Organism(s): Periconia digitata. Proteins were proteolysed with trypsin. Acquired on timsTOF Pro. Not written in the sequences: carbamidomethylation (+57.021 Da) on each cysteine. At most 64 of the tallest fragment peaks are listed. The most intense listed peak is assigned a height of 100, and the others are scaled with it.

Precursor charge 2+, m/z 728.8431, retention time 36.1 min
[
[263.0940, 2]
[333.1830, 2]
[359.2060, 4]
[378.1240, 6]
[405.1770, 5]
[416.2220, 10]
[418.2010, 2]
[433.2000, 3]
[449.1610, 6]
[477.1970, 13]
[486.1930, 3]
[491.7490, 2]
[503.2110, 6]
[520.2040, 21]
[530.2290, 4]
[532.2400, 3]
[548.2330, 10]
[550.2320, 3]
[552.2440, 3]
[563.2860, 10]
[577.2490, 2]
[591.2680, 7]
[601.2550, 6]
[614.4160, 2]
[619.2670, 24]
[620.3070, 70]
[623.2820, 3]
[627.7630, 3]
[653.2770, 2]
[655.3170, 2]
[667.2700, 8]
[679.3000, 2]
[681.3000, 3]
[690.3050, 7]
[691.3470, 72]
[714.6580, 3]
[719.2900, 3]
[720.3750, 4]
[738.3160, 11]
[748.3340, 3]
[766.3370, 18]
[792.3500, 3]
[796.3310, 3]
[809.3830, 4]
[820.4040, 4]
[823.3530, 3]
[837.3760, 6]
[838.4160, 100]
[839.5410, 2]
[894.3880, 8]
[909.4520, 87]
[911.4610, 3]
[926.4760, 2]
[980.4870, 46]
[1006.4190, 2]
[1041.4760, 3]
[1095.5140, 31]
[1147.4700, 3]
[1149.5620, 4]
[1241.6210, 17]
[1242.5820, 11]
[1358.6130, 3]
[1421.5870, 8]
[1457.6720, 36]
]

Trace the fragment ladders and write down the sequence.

Since the precursor at m/z 728.8431 has charge 2+, its neutral mass is 1455.672 Da.

The y-ion series, read from the C-terminus, with a start of 19.018 (water plus a proton):
y? 359.2060: +340.1882 = residues left unassigned
y? 416.2220: +57.0160 = G
y? 563.2860: +147.0640 = F
y? 620.3070: +57.0210 = G
y? 691.3470: +71.0400 = A
y? 838.4160: +147.0690 = F
y? 909.4520: +71.0360 = A
y? 980.4870: +71.0350 = A
y? 1095.5140: +115.0270 = D
y? 1242.5820: +147.0680 = F
Gap from the last y ion to MH+: 214.10 = perhaps D + V (order unknown)

Take a proton (1.007) as the start and read the b series from the N-terminus:
b? 477.1970: +476.1897 = residues left unassigned
b? 548.2330: +71.0360 = A
b? 619.2670: +71.0340 = A
b? 766.3370: +147.0700 = F
b? 837.3760: +71.0390 = A
b? 894.3880: +57.0120 = G
b? 1041.4760: +147.0880 = F

Together the steps give {214.10}FDAAFAGFG{340.1882}, with each open stretch written as its mass.

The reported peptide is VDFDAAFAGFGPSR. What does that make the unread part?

The gap of 214.10 is VD, calculated 214.095.
The gap of 340.1882 is PSR, calculated 340.186.
The whole peptide comes to 1455.678 Da, against 1455.672 measured.

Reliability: high
Peak labels: y3 = 359.2060, int(DFD) = 378.1240, int(FDAA) = 405.1770, y4 = 416.2220, int(DFDA) = 449.1610, b4 = 477.1970, b5-18 = 530.2290, b5 = 548.2330, y5 = 563.2860, b6-18 = 601.2550, b6 = 619.2670, y6 = 620.3070, y13^2 = 679.3000, y7 = 691.3470, b7-18 = 748.3340, b7 = 766.3370, a8 = 809.3830, y8-18 = 820.4040, b8 = 837.3760, y8 = 838.4160, b9 = 894.3880, y9 = 909.4520, y10 = 980.4870, b10 = 1041.4760, y11 = 1095.5140, y12 = 1242.5820